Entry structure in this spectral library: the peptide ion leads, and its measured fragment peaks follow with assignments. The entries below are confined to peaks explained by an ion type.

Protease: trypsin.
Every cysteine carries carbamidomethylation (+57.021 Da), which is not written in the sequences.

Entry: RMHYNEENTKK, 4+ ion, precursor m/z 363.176
<pre>
1. 110.07/29 H immonium
2. 129.10/26 y1-H2O
3. 136.08/31 Y immonium
4. 147.11/22 y1
5. 260.15/17 a2
6. 275.21/15 y2
7. 288.15/27 b2
8. 376.26/42 y3
9. 397.21/17 a3
10. 407.19/12 b3-H2O
11. 425.20/100 b3
12. 490.30/15 y4
13. 588.27/24 b4
14. 674.32/17 a5
15. 702.32/54 b5
16. 803.37/16 a6
17. 831.36/37 b6
18. 960.41/21 b7
19. 1025.49/16 y8
20. 1074.44/14 b8
</pre>
Confidence: 99%